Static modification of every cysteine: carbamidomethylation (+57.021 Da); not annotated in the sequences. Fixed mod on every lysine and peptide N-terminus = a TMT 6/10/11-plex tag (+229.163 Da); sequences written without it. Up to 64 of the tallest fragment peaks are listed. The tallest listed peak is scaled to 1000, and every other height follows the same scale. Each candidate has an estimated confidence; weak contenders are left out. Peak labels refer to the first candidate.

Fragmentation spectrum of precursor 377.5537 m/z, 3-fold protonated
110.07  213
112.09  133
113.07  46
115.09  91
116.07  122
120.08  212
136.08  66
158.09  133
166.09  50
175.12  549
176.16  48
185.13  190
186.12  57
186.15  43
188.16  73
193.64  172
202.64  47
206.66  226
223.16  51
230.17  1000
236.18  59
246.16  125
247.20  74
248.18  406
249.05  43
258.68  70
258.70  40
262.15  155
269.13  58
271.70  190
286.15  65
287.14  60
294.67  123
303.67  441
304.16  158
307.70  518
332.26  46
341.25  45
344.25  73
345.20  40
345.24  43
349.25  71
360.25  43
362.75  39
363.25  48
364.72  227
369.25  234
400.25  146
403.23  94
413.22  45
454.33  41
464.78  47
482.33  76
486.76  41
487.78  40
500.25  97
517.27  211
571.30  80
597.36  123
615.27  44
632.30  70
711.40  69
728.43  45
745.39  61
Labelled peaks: y1 = 175.12, y2 = 304.16, y3 = 403.23, y4 = 517.27, y5 = 632.30, y6 = 745.39, b1²⁺ = 193.64, b3²⁺ = 307.70, b4 = 728.43, b4²⁺ = 364.72, y1-NH3 = 158.09, y2-H2O = 286.15, y2-NH3 = 287.14, y4-NH3 = 500.25, y5-NH3 = 615.27, b2-NH3 = 482.33, b3-NH3 = 597.36, b4-NH3 = 711.40, Imm-R-NH3 = 112.09, cleaved tag = 230.17
Best hit: RLDNVER, probability 99%
Mods: only the fixed ones; Formula: C44[13C]4H84N15[15N]O15; Share of listed intensity explained: 47%; Bond coverage: 6 of 6; Neutral mass: 1129.639 Da

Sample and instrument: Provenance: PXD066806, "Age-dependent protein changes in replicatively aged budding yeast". Sample source (organism): Saccharomyces cerevisiae. The sample: strain: BY4743 (diploid); material: isolated nuclei. The proteins had been digested by trypsin. The peptides were measured on Q Exactive.